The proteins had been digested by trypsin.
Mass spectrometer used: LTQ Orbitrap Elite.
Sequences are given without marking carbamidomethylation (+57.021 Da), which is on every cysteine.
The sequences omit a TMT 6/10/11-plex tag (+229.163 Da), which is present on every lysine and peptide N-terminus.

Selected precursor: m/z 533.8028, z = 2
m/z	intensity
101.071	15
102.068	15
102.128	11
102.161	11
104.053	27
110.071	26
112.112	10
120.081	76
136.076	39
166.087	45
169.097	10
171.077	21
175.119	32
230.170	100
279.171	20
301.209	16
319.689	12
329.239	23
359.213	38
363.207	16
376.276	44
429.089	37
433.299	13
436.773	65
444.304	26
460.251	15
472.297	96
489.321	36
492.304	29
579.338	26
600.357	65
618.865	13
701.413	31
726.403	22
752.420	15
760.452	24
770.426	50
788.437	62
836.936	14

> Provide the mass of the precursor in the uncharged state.
It comes to 1065.591 Da, via (m/z − 1.00728) × 2.

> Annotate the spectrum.
* 166.087 = y(1)
* 279.171 = y(2)
* 359.213 = b(1)
* 472.297 = b(2)
* 600.357 = b(3)
* 788.437 = b(5)
* 770.426 = b(5)-H2O
* 444.304 = a(2)
* 101.071 = Imm-Q
* 120.081 = Imm-F
* 230.170 = whole tag

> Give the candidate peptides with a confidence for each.
ELQTSIF
Chance of being right: 0.99
Alternative assignments: none

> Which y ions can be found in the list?
y1 and y2.

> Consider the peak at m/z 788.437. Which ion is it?
You are looking at b(5) at m/z 788.437, which corresponds to the first 5 residues (ELQTS), charge 1+.

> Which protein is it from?
ER membrane protein complex subunit 3 (Emc3, Q5U2V8), residues 255 to 261.

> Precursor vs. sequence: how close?
Theoretical m/z = 533.8027, thus error = +0.1 ppm.